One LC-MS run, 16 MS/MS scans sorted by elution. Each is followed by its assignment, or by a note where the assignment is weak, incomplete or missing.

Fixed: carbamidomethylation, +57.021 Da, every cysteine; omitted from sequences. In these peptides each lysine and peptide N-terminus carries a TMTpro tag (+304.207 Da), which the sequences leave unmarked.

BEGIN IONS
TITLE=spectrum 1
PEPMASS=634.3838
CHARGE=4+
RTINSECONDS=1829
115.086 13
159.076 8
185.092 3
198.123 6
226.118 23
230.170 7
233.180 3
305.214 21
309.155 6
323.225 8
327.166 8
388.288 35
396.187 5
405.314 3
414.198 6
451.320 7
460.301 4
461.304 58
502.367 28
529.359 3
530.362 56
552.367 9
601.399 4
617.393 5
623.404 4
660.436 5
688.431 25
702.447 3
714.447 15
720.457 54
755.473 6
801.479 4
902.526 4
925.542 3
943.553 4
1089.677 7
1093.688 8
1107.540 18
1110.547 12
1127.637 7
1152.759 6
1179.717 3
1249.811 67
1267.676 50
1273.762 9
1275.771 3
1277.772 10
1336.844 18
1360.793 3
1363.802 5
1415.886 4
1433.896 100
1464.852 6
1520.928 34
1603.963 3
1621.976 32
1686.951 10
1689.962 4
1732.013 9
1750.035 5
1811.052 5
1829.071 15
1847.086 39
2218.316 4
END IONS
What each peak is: none made
Leading candidate: unassigned

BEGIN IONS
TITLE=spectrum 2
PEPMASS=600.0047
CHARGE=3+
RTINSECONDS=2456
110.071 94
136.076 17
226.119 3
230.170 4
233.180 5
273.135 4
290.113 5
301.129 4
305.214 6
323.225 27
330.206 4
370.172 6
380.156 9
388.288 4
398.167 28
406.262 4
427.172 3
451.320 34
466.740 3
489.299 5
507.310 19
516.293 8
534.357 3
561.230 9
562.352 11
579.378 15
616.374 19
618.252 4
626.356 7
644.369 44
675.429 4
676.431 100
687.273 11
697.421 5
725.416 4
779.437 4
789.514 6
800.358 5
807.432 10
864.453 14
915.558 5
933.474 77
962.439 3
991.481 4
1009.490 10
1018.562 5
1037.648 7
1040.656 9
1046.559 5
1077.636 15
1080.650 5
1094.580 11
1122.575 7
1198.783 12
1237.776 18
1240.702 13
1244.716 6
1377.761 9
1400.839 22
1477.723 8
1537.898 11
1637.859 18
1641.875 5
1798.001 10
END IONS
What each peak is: none made
Leading candidate: unknown

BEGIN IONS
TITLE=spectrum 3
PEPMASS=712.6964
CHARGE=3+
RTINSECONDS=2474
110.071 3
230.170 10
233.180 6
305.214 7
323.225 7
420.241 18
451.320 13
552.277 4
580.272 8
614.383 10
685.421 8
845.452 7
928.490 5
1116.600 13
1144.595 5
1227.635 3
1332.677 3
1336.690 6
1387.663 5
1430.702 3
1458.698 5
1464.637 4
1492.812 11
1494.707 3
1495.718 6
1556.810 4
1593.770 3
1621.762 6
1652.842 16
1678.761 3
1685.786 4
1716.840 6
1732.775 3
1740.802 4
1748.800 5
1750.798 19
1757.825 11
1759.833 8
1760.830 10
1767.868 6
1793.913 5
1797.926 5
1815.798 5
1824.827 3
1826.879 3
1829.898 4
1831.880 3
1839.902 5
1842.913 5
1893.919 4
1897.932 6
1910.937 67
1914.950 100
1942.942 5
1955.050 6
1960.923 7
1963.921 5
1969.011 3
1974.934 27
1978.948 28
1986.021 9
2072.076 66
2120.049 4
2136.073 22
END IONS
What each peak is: none made
Leading candidate: unknown

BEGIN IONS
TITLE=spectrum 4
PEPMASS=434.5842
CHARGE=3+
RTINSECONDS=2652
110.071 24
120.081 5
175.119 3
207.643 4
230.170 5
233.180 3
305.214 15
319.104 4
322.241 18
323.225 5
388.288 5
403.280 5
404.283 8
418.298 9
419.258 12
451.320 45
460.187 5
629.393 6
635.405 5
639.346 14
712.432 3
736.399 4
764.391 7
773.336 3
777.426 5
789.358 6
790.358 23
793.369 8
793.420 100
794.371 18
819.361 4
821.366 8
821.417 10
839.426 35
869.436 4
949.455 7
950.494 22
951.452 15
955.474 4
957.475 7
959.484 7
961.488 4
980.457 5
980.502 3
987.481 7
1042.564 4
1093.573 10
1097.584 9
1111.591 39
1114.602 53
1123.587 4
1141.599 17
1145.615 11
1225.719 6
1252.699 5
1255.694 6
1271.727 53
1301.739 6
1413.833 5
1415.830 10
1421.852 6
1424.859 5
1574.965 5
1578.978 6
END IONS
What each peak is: none made
Leading candidate: unassigned

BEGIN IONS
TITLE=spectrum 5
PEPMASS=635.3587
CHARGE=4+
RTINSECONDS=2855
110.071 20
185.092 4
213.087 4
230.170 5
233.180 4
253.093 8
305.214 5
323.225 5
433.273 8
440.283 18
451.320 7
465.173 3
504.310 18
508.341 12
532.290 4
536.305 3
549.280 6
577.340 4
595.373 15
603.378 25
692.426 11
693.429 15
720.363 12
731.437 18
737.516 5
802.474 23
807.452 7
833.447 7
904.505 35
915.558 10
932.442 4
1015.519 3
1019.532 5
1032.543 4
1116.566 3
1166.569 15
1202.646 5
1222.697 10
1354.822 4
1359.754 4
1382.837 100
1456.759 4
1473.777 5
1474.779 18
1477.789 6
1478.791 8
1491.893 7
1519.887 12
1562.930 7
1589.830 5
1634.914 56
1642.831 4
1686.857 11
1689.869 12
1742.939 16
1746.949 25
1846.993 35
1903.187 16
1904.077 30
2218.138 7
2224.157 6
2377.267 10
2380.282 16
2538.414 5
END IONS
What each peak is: none made
Leading candidate: no confident match

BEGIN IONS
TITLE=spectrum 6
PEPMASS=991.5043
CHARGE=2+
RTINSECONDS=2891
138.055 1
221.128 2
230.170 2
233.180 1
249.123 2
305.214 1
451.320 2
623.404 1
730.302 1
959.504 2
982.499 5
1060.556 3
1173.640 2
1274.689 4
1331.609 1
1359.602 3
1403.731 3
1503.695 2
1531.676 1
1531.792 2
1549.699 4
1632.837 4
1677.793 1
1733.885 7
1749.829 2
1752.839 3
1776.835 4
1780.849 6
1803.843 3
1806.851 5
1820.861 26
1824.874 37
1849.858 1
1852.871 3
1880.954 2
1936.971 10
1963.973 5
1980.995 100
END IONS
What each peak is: none made
Leading candidate: unassigned

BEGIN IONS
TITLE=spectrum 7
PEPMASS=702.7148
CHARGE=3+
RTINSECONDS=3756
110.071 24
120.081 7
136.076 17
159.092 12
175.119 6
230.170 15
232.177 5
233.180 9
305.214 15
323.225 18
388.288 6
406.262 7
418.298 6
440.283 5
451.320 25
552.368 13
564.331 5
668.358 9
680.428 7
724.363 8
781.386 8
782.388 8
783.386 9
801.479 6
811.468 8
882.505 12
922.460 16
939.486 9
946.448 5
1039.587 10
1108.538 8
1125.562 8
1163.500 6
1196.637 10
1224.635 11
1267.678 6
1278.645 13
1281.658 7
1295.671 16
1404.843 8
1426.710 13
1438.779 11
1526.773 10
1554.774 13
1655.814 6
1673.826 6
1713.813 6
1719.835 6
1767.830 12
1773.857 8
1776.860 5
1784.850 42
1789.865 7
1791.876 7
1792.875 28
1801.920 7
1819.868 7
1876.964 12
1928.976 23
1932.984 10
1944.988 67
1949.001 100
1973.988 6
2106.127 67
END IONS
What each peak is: none made
Leading candidate: no reliable match

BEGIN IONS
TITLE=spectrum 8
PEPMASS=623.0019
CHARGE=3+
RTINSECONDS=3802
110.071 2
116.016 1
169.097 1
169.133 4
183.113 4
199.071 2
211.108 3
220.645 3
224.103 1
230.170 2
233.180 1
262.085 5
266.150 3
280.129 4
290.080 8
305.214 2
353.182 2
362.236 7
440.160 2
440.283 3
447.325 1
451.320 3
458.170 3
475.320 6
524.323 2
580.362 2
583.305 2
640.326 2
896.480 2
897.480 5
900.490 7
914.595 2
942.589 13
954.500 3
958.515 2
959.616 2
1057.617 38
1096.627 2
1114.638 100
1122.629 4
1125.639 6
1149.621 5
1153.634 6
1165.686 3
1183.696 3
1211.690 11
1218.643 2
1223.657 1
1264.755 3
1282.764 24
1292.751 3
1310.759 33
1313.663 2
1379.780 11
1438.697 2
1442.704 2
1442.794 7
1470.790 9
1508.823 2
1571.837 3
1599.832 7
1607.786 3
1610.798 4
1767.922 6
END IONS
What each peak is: none made
Leading candidate: unknown

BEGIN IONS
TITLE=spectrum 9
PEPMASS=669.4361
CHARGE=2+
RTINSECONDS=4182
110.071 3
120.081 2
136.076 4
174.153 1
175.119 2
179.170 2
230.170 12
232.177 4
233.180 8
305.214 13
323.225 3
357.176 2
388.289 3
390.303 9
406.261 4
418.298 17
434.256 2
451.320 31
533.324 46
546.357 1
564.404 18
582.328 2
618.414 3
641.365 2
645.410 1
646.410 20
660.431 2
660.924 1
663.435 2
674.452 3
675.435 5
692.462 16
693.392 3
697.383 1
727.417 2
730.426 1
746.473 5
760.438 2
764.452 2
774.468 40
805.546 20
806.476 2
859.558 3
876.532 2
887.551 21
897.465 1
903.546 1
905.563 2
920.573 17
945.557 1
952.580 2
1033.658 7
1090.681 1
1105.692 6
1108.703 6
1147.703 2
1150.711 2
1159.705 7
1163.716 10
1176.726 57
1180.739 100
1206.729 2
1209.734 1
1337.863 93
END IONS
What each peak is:
y1 +K 451.320
y2 +L 564.404
y4 +GA 692.462
y6 +LD 920.573
b1 +L 418.298
b3 +LD 646.410
b5 +GA 774.468
b6 +L 887.551
y4-H2O 674.452
y4-NH3 675.435
y6-NH3 903.546
a1 390.303
a3 618.414
a5 746.473
a6 859.558
prec-H2O++ 660.431
prec-NH3++ 660.924
prec 1337.863
internal-LDGA 357.176
tag ion 305.214
Leading candidate: LLDGALK [doubtful]; else EVIGAIK [doubtful]; else EVLGALK [doubtful]

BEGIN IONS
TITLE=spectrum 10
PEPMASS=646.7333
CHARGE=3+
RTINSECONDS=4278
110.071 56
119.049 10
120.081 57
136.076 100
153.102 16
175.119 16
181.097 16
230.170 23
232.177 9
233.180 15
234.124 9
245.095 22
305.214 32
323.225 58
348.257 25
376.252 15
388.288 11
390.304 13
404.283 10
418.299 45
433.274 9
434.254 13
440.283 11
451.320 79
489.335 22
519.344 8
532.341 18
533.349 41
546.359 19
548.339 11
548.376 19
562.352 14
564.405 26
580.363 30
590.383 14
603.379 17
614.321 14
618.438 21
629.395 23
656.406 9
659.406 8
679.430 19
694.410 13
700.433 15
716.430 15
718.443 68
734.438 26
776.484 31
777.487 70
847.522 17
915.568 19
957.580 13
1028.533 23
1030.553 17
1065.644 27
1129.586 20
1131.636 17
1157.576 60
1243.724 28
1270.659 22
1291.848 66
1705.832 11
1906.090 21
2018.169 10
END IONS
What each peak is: none made
Leading candidate: not identified

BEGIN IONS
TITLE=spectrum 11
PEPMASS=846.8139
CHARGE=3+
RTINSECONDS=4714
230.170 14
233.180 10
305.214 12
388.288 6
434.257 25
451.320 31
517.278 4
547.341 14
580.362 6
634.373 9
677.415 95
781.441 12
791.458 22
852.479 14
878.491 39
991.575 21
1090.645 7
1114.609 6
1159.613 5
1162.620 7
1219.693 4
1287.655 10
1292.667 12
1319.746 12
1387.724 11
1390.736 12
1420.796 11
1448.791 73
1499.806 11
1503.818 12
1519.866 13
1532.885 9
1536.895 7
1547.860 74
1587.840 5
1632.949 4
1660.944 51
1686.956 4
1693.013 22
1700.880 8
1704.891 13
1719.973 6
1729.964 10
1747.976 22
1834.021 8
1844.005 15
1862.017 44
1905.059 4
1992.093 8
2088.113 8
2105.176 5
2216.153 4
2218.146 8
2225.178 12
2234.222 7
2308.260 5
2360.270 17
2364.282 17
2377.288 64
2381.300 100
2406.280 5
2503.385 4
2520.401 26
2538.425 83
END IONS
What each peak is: none made
Leading candidate: none found

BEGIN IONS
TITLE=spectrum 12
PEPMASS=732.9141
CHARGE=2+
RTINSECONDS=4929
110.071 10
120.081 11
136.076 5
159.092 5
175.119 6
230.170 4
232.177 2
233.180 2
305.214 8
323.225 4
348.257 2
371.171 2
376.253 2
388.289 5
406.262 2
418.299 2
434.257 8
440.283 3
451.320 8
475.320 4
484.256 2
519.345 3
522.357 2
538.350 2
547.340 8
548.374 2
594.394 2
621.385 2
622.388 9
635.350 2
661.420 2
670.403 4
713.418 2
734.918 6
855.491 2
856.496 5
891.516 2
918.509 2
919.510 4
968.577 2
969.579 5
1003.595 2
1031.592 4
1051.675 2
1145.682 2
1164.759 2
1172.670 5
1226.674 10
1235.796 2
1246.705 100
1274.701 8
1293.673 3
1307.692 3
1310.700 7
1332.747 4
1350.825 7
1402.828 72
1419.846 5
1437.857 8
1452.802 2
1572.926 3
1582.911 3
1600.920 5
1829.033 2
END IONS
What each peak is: none made
Leading candidate: unidentified

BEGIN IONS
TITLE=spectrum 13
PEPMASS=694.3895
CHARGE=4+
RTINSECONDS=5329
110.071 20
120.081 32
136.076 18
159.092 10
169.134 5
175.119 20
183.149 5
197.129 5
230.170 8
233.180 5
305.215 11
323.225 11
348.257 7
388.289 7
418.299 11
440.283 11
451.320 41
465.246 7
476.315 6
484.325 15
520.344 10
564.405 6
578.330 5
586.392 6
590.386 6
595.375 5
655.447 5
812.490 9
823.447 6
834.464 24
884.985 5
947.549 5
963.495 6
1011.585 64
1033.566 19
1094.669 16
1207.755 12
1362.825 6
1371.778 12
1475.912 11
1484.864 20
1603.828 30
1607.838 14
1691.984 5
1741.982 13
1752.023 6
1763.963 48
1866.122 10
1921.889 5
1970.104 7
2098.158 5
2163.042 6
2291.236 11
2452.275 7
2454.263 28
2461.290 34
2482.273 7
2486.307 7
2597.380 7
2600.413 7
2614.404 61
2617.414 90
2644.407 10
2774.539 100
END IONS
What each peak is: none made
Leading candidate: unassigned

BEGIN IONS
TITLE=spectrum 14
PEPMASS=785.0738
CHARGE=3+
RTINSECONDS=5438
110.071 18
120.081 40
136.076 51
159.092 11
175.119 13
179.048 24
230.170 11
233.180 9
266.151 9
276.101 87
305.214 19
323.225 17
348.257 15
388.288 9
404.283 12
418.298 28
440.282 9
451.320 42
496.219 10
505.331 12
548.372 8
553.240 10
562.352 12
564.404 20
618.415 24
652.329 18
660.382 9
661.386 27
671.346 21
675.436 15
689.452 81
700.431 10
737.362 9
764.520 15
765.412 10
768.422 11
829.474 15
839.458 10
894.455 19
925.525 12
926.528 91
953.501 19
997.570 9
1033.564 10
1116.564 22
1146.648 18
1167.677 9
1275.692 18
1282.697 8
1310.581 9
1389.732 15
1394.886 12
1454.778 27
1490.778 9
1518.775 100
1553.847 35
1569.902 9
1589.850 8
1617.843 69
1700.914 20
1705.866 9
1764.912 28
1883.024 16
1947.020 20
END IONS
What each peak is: none made
Leading candidate: unknown

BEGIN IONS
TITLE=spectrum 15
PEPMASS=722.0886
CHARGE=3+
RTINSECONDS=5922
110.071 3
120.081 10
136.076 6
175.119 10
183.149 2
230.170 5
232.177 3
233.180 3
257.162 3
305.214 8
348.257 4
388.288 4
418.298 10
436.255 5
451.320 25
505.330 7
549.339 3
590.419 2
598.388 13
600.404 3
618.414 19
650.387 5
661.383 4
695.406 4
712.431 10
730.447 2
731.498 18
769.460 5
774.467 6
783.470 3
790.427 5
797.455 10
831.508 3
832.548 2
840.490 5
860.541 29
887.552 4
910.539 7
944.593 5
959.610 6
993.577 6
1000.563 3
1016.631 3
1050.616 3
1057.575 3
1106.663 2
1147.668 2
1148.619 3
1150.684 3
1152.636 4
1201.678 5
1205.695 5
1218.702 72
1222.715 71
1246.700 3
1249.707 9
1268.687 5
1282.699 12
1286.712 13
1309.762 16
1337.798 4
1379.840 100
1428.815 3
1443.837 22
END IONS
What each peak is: none made
Leading candidate: no peptide assigned

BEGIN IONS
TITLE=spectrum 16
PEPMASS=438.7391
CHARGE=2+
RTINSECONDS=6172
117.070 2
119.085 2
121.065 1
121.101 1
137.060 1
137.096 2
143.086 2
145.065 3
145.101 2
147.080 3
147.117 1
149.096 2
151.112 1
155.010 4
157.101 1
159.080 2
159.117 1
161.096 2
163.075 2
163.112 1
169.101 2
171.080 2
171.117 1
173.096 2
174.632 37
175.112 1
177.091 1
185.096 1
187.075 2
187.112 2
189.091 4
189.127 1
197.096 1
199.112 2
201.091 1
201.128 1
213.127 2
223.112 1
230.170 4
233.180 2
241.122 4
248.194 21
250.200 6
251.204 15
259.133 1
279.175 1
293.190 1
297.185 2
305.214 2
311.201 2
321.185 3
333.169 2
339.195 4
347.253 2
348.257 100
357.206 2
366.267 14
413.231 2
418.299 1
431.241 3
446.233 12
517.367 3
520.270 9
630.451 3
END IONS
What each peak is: none made
Leading candidate: none found

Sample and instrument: Origin (species): Rattus norvegicus. Sample details: material: hippocampus; time: aged (70 weeks old at start); tmt mix: ethanol gavage and water gavage rats; fraction: 11. Proteins were proteolysed with trypsin. The instrument was Q Exactive HF.